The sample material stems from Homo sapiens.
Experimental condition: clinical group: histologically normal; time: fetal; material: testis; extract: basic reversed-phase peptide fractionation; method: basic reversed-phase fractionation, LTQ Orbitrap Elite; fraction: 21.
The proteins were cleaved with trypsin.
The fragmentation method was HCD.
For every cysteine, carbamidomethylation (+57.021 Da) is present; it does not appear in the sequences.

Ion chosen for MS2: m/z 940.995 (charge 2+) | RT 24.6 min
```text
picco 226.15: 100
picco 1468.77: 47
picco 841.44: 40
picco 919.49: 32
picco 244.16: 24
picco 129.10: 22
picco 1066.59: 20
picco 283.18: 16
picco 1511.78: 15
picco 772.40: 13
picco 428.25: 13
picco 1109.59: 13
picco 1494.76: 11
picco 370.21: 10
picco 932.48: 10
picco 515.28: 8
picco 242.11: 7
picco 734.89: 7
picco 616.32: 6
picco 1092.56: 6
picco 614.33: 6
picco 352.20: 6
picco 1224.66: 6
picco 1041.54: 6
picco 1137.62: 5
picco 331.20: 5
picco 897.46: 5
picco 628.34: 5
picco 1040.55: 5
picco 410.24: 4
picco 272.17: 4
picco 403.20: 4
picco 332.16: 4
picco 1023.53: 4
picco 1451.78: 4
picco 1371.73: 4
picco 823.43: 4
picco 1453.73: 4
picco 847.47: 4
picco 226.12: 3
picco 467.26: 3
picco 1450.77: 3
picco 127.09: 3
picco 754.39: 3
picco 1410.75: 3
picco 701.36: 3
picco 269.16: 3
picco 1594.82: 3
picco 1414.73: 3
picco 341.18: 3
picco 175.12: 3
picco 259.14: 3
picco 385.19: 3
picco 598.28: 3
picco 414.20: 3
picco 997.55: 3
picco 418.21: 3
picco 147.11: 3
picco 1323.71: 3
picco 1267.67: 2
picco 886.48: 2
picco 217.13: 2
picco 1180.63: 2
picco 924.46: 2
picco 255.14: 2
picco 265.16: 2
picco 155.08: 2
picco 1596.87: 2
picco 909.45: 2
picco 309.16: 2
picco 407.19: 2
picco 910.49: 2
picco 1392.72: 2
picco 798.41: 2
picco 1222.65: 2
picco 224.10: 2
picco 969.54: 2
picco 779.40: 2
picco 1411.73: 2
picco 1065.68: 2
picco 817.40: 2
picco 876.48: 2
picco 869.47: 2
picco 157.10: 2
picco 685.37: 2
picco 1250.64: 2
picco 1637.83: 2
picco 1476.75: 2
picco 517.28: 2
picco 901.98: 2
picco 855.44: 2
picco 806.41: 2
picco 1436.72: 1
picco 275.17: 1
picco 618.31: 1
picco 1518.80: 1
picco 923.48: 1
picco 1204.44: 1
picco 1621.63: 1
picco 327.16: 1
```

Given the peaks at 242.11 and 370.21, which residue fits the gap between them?
The spacing comes out at 128.10. That corresponds to lysine (K), residue mass 128.09.

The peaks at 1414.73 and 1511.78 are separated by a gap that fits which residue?
The distance between the peaks is 97.05, which fits the residue mass of proline (P), 97.05.

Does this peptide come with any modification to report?
Yes, carbamylation on K10.

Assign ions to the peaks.
y1 +K = 147.11 | y2 +P = 244.16 | y3 +S = 331.20 | y4 +P = 428.25 | y5 +S = 515.28 | y6 +T = 616.32 | y8 +PQ = 841.44 | y10 +PK[Carbamyl] = 1109.59 | y11 +A = 1180.63 | y12 +S = 1267.67 | y13 +F = 1414.73 | y14 +P = 1511.78 | b3 +SGP = 242.11 | b4 +K = 370.21 | b5 +P = 467.26 | b6 +F = 614.33 | b7 +S = 701.36 | b8 +A = 772.40 | b10 +PK[Carbamyl] = 1040.55 | b14 = 1453.73 | b16 +PS = 1637.83 | y1-H2O = 129.10 | y2-H2O = 226.15 | y4-H2O = 410.24 | y8-H2O = 823.43 | y10-NH3 = 1092.56 | y12-NH3 = 1250.64 | y14-NH3 = 1494.76 | b3-H2O = 224.10 | b4-H2O = 352.20 | b8-H2O = 754.39 | b10-NH3 = 1023.53 | b14-NH3 = 1436.72 | p-NH3²⁺ = 932.48 | int GPK = 283.18 | int PQT-H2O = 309.16 | int PQT = 327.16 | int PFS = 332.16 | int PFSA = 403.20 | int PQTS = 414.20 | int PQTSPS = 598.28 | int PKPFSA = 628.34

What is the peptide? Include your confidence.
#1 SGPKPFSAPK[Carbamyl]PQTSPSPK (high, 99%)

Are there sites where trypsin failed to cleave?
Count: 0.